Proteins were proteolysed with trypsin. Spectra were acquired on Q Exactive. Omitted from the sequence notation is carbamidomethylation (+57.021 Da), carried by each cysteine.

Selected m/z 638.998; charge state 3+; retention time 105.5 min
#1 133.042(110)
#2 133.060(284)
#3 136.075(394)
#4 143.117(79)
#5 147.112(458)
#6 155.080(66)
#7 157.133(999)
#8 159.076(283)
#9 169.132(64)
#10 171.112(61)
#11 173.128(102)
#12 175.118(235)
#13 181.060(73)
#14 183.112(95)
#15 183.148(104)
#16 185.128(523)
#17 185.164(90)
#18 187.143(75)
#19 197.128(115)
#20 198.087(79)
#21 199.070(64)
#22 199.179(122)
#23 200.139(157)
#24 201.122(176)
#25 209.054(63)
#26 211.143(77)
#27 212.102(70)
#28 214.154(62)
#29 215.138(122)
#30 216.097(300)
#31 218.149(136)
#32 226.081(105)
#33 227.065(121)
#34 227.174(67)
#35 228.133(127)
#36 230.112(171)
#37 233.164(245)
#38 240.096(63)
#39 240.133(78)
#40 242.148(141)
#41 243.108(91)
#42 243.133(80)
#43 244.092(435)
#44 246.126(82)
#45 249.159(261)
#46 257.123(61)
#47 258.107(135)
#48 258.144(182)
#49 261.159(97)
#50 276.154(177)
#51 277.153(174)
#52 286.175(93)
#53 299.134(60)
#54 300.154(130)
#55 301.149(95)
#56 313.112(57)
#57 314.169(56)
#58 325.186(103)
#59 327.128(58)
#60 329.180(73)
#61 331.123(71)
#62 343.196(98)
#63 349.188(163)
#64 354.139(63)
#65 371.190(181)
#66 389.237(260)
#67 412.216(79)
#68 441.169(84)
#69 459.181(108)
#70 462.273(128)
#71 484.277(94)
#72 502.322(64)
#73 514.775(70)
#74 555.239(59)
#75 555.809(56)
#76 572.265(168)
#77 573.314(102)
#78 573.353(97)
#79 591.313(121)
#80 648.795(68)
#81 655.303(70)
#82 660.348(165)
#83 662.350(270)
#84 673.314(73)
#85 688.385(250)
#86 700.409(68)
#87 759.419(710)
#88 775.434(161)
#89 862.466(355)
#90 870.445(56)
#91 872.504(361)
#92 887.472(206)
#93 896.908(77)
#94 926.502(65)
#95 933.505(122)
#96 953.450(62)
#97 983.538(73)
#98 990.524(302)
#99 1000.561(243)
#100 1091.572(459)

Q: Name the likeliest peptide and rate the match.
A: DQSQLTNQQLADAIIEK, probability 0.99

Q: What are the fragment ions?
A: [(147.11, "y1"), (216.10, "a2"), (226.08, "b2-18"), (227.07, "b2-17"), (244.09, "b2"), (258.11, "internal-ADA"), (258.14, "y2-18"), (276.15, "y2"), (300.15, "internal-LAD"), (313.11, "b3-18"), (329.18, "internal-SQL"), (331.12, "b3"), (371.19, "internal-LADA"), (389.24, "y3"), (441.17, "b4-18"), (459.18, "b4"), (502.32, "y4"), (555.24, "b5-17"), (555.81, "y10-18^2"), (572.27, "b5"), (573.35, "y5"), (655.30, "b6-18"), (673.31, "b6"), (688.39, "y6"), (759.42, "y7"), (872.50, "y8"), (983.54, "y9-17"), (1000.56, "y9")]
Likely interfering peptide: AITGASLAEIMAK [z=2] - b2 185.13, y2 218.15, b3 286.18, b4 343.20, y3 349.19, y4 462.27, y5 591.31, y6 662.35, y7 775.43, y8 862.47, y9 933.51, y10 990.52, y11 1091.57